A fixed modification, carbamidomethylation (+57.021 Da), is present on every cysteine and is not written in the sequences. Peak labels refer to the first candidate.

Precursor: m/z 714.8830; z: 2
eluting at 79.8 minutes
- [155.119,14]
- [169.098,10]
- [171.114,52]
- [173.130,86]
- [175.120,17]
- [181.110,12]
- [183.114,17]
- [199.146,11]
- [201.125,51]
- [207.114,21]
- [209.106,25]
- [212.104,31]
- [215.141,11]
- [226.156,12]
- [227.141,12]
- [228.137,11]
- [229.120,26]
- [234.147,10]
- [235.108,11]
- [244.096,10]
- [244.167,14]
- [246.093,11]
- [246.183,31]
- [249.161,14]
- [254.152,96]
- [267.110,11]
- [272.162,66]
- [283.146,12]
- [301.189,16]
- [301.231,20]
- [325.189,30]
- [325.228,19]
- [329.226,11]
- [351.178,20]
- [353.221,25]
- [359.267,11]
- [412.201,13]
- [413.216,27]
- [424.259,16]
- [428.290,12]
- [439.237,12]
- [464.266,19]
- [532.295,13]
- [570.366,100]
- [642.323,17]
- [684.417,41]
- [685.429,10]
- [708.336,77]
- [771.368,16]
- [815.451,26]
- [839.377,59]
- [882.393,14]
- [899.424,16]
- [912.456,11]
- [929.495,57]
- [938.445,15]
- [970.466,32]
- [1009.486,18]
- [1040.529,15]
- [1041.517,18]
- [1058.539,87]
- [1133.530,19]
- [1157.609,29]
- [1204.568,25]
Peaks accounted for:
* 246.183 = y2
* 359.267 = y3
* 570.366 = y5
* 815.451 = y7
* 929.495 = y8
* 1058.539 = y9
* 1157.609 = y10
* 171.114 = b2
* 272.162 = b3
* 1040.529 = y9-H2O
* 1041.517 = y9-NH3
* 254.152 = b3-H2O
* 353.221 = b4-H2O
* 938.445 = b9-H2O
* 244.167 = a3
* 173.130 = int TV-CO
* 183.114 = int TV-H2O
* 201.125 = int TV
* 212.104 = int NP
* 215.141 = int LT
* 228.137 = int NI
* 229.120 = int VE
* 244.096 = int EN
* 246.093 = int NM
* 325.189 = int PNI
* 424.259 = int PNIV
Putative peptide: GLTVENMNPNIVK 99%
Mods: none
Molecular formula: C61H105N17O20S
Error: +5.0 ppm
Bond coverage: 8 of 12
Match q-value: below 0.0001
Protein's organism: Bombyx mori
Precursor neutral mass: 1427.751 Da
Residues the ladder does not order: G1-L2, M7-N8, P9-N10, V12-K13

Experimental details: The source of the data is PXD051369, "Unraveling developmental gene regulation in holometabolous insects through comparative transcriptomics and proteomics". Species of origin: Bombyx mori. Proteins were subjected to digestion with trypsin. Acquisition details: instrument Orbitrap Exploris 480, fragmentation HCD.